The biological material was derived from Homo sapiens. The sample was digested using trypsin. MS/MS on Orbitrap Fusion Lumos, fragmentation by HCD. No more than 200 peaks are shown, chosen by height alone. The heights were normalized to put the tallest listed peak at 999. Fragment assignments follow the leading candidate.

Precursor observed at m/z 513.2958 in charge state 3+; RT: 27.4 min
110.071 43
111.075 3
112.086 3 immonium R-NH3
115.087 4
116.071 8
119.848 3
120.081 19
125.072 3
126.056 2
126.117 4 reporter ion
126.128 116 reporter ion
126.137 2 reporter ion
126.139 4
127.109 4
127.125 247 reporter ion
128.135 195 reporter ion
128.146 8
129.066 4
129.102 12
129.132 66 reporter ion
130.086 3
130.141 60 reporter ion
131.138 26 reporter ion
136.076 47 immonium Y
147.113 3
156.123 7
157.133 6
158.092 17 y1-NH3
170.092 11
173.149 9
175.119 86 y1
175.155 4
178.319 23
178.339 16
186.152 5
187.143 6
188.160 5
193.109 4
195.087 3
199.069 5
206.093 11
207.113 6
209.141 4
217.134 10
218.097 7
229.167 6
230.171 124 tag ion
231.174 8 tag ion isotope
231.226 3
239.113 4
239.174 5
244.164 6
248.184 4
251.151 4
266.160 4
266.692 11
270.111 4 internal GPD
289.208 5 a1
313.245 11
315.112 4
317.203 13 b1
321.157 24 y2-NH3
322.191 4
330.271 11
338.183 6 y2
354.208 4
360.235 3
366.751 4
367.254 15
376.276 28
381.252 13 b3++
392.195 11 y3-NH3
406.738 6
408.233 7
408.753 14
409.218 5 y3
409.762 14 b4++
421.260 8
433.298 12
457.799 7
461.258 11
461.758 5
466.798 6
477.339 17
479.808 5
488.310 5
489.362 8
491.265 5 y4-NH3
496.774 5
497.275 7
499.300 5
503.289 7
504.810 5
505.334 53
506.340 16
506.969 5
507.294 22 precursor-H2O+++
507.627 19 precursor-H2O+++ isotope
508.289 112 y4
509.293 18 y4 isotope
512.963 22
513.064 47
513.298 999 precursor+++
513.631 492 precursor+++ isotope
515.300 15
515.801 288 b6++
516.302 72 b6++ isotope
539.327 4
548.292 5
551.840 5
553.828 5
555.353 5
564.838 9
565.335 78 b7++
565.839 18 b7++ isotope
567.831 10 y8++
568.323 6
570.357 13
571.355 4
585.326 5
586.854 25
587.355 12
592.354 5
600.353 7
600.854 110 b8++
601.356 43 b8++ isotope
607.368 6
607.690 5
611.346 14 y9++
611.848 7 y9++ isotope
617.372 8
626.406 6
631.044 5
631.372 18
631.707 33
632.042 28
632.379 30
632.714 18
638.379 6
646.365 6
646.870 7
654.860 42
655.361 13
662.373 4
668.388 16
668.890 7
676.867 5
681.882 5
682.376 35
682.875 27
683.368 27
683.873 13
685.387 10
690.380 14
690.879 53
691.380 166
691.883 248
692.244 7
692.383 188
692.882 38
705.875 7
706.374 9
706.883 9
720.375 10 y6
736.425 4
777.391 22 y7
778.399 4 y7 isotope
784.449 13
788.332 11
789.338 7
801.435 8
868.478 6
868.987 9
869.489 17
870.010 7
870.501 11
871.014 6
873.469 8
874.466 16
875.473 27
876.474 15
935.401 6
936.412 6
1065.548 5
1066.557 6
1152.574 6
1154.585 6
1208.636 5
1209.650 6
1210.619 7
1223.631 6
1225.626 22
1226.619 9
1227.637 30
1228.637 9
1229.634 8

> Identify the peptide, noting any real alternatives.
[TMT6plex]-SSK[TMT6plex]GPDVAYR
Match confidence: 0.99

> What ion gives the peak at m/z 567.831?
Assignment for m/z 567.831: y8++, i.e. the last 8 residues (KGPDVAYR), charge 2+.

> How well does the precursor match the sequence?
The error is -0.7 ppm relative to the theoretical m/z of 513.2961.

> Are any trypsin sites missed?
Uncut after K3; total 1.